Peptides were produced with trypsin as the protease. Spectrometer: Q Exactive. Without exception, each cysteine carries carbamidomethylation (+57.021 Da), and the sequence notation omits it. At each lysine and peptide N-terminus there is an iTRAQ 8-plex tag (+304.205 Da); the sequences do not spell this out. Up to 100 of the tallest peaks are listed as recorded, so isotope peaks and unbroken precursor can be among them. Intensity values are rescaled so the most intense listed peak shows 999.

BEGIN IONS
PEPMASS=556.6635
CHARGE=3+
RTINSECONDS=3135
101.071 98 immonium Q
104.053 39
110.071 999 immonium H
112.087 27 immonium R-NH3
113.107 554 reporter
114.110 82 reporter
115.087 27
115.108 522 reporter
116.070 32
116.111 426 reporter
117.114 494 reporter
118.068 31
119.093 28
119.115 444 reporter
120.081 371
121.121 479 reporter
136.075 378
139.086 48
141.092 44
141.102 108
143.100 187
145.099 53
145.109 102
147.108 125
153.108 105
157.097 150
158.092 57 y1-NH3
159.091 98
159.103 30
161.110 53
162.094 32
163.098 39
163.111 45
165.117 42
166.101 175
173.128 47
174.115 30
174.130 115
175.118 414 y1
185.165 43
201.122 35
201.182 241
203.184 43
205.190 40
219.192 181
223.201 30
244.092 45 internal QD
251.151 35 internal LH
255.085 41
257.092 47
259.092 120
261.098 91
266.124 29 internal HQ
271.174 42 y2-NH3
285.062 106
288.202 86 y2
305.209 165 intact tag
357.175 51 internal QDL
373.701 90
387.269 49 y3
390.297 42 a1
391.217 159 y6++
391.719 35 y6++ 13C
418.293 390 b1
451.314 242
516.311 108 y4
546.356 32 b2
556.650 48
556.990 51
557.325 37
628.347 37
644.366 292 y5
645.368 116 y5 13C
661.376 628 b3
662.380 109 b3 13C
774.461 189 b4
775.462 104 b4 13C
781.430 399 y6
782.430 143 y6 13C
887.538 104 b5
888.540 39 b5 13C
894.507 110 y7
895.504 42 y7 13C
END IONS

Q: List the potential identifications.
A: LQDLLHQEVLR
How sure: confident, 99%

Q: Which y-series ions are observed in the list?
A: y1, y2, y3, y4, y5, y6 and y7.

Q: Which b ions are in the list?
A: b1, b2, b3, b4 and b5.